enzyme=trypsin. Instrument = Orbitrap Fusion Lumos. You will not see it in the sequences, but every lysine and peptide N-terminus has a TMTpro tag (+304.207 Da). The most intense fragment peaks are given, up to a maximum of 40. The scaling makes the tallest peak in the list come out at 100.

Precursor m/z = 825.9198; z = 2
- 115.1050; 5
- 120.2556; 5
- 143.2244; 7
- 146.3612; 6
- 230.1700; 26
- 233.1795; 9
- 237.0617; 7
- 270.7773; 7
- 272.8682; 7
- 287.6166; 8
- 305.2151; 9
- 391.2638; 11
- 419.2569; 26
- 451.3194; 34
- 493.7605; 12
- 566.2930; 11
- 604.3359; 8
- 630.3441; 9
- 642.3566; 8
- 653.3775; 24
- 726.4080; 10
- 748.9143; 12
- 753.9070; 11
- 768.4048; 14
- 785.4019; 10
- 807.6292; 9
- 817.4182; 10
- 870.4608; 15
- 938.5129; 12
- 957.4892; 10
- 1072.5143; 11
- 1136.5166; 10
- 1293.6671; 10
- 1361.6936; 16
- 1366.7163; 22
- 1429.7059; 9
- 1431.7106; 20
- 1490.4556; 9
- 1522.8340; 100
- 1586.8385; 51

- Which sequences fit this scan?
  NM(+15.99)M(+15.99)GLDSDK [almost certain]

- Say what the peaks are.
  cleaved tag = 305.2151, a1 = 391.2638, b1 = 419.2569, y1 = 451.3194, b2 = 566.2930, y3 = 653.3775, y4 = 768.4048, y6 = 938.5129, b8-CH4SO = 1136.5166

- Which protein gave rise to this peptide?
  Myelin protein P0 (Mpz, A0A5F8MPM4), residues 304 to 312.

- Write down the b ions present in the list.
  b1 and b2.

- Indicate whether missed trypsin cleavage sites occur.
  There are none.